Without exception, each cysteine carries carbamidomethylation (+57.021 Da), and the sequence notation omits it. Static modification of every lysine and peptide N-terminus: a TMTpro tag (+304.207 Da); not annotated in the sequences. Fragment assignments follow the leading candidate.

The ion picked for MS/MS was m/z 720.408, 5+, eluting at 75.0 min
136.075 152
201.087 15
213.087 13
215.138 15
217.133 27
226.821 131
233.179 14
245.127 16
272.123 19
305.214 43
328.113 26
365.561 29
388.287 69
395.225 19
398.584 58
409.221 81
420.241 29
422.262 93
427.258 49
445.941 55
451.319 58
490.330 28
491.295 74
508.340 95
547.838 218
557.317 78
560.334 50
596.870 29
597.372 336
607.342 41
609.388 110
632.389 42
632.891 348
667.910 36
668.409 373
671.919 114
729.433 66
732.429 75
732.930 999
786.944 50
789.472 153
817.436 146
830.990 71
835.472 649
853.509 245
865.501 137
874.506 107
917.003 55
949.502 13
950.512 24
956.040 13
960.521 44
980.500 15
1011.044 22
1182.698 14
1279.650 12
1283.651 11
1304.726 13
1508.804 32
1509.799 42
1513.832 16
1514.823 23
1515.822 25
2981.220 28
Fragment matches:
y_1 +K 451.319
y_2 +G 508.340
y_3 +T 609.388
y_5 +PF 853.509
y_5^2 427.258
y_7^2 +GK 671.919
y_8^2 +D 729.433
y_9^2 +D 786.944
y_10^2 +P 835.472
y_10^3 557.317
y_11^2 +Y 917.003
y_12^2 +S 960.521
y_13^2 +T 1011.044
b_1 +D 420.241
b_3^2 +KE 491.295
b_4^2 +L 547.838
b_5^2 +V 597.372
b_6^2 +A 632.891
b_7^2 +A 668.409
b_8^2 +E 732.930
b_9^2 +I 789.472
y_2-H2O 490.330
b_10-H2O^2 830.990
b_11-H2O^2 874.506
b_12-H2O^2 956.040
internal-AE 201.087
internal-PD 213.087
internal-IT 215.138
internal-PF-CO 217.133
internal-PF 245.127
internal-AAE 272.123
internal-PDD 328.113
internal-PDDGK 817.436
Y immonium 136.075
intact tag 305.214
Interpretation: DKELVAAEITSYPDDGKPFTGK (99%)
Formula: C138[13C]28H265N29[15N]8O49; Monoisotopic mass: 3597.0084 Da; Intensity explained: 80%; Bonds covered: 18 of 21; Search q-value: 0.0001; Protein: Ribonuclease R (vacB, Q6MQN7); Residues: 112-133; Protein's organism: Bdellovibrio bacteriovorus; Observed mass: 3597.004 Da; Stretches of unproven order: K2-E3, G16-K17, P18-F19

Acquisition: This one is from Bdellovibrio bacteriovorus HD100. Recorded for this sample: strain: HD100 and K-12 MG1655; material: cell pellet; genotype: wild type; medium: Ca/HEPES buffer. Protein cleavage by trypsin. The data come from Orbitrap Fusion Lumos.